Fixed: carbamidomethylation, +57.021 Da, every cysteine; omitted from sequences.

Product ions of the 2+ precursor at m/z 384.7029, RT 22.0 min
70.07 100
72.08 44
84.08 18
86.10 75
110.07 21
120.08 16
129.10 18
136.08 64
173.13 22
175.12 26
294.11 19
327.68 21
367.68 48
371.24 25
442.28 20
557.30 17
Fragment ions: 175.12: y1; 371.24: y3; 442.28: y4; 557.30: y5; 327.68: y6 2+; 70.07: imm. P; 72.08: imm. V
Assignment: NPDAPVR, probability 99%
Mods: none
Molecular formula: C32H53N11O11
Monoisotopic mass: 767.3926 Da
Error: -1.8 ppm
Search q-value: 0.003
From protein: Translation elongation factor-1-alpha (THAPSDRAFT_34303, B8C3A0)
Residues: 267-273
Precursor neutral mass: 767.391 Da
Stretches of unproven order: P5-V6

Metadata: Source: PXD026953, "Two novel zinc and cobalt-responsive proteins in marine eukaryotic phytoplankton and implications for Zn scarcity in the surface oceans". The sample: organism: Thalassiosira pseudonana; strain: CCMP1335; material: whole cells; treatment: zinc added (no cobalt); time: log phase; medium: EDTA-buffered trace metal seawater medium. The proteins underwent trypsin digestion. Data were collected on Q Exactive.